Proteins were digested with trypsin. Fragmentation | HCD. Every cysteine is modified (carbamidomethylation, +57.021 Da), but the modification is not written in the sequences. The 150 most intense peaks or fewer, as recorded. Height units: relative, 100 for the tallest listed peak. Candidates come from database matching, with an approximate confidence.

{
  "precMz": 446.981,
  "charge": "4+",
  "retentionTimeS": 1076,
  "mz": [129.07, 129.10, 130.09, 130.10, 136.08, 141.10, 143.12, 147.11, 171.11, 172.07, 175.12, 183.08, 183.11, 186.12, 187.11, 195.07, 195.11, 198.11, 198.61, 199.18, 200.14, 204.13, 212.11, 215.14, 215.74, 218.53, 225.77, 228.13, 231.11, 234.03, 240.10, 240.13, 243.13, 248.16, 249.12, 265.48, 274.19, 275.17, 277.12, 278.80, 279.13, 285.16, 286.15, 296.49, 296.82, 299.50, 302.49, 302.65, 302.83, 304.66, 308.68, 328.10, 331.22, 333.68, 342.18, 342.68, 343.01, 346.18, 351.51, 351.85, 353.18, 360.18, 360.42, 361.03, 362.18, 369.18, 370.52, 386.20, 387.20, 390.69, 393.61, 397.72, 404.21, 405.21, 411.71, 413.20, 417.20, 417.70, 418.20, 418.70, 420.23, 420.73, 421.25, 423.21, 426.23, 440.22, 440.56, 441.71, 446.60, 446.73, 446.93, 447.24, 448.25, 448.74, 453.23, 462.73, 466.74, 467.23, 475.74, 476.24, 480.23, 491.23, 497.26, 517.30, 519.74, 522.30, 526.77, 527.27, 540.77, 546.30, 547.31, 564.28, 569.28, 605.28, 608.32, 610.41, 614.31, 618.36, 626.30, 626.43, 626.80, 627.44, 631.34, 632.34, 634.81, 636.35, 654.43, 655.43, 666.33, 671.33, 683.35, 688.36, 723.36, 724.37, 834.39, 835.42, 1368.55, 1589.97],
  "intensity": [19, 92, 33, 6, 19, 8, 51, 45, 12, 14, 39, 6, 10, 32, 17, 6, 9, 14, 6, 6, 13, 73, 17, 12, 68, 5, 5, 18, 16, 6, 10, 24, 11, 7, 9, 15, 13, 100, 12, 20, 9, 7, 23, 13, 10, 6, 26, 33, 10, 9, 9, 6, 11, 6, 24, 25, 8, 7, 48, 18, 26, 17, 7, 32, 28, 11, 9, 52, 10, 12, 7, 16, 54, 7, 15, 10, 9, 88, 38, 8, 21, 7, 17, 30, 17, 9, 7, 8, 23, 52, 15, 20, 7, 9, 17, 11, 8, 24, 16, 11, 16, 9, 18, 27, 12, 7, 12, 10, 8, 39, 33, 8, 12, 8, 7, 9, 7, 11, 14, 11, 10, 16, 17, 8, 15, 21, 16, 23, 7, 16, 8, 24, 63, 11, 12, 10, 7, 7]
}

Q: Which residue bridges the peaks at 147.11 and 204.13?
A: Between the peaks lies a gap of 57.02, matching glycine (G), for which the residue mass is 57.02.

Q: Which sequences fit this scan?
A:
1. REHGKDVQFGNIEAGK (0.99)

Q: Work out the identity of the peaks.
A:
  129.10 y1-18
  130.09 y1-17
  130.10 y1-18 M+1
  147.11 y1
  186.12 y2-18
  187.11 y2-17
  204.13 y2
  212.11 b3^2
  275.17 y3
  285.16 internal-GNI
  286.15 b2
  304.66 b5^2
  353.18 b6-18^2
  362.18 b6^2
  386.20 y4-18
  387.20 y4-18 M+1
  404.21 y4
  411.71 b7^2
  423.21 b3
  466.74 b8-18^2
  467.23 b8-17^2
  475.74 b8^2
  476.24 b8^2 M+1
  480.23 b4
  517.30 y5
  540.77 b9-17^2
  569.28 b10-17^2
  608.32 b5
  614.31 y6-17
  626.30 b11-17^2
  626.80 b11-17^2 M+1
  631.34 y6
  632.34 y6 M+1
  634.81 b11^2
  671.33 y7-17
  688.36 y7
  723.36 b6
  724.37 b6 M+1
  835.42 y8

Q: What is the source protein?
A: T-complex protein 1 subunit gamma (EmuJ_000872100, A0A068YCU0), residues 15 to 30.

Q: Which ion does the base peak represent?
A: The peak at m/z 275.17 comes from y3, that is, the last 3 residues (AGK), charge 1+.

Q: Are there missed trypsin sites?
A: 2, located after R1 and K5.